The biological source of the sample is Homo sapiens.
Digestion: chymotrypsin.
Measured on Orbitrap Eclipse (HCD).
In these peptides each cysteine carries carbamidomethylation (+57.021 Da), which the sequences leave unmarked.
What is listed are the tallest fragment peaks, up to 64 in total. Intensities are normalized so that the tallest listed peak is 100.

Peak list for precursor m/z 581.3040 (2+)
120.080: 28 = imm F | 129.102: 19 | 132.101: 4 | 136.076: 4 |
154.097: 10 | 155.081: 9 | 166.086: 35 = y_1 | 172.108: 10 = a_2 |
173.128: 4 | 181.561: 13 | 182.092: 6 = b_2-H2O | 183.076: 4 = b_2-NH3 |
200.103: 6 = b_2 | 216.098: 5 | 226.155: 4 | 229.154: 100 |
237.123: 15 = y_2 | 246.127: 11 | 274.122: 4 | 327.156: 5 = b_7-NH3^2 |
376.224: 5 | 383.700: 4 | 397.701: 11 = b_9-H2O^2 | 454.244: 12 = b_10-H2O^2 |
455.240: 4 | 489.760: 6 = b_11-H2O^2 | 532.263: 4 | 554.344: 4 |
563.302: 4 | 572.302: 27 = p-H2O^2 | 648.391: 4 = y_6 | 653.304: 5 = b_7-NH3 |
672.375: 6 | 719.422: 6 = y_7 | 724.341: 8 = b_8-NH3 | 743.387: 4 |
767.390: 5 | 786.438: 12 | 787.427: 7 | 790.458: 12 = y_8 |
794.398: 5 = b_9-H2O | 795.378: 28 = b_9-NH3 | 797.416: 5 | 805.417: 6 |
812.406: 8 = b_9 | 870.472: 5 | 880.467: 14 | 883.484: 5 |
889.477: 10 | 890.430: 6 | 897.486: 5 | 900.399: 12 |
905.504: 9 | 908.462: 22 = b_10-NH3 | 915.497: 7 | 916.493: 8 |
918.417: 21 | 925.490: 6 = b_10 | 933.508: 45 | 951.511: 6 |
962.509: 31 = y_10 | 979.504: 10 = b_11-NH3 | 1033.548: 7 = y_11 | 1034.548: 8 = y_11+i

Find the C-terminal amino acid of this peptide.
Phenylalanine [F].

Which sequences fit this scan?
- QAGDAARAAIAF 99%